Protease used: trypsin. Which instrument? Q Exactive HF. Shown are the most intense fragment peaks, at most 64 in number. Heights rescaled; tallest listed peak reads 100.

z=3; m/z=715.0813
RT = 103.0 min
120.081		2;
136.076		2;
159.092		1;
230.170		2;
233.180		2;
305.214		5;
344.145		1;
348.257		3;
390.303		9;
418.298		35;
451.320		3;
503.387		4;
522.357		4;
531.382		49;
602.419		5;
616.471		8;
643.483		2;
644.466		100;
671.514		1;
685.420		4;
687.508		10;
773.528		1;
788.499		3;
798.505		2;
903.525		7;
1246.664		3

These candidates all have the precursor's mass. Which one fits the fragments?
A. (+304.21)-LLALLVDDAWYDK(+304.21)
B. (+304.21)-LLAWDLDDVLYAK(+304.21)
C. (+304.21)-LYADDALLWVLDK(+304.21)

(B)
Matches among the b and y ions: 4 for A, 10 for B and 2 for C.

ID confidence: confident, 99%
Peak assignments: 451.32: y1 +K(+304.21), 522.36: y2 +A, 685.42: y3 +Y, 798.51: y4 +L, 418.30: b1 +(+304.21)-L, 531.38: b2 +L, 602.42: b3 +A, 788.50: b4 +W, 903.53: b5 +D, 1246.66: b8 +LDD, 390.30: a1, 503.39: a2, 344.15: int. DLD, 136.08: imm(Y), 159.09: imm(W), 305.21: intact tag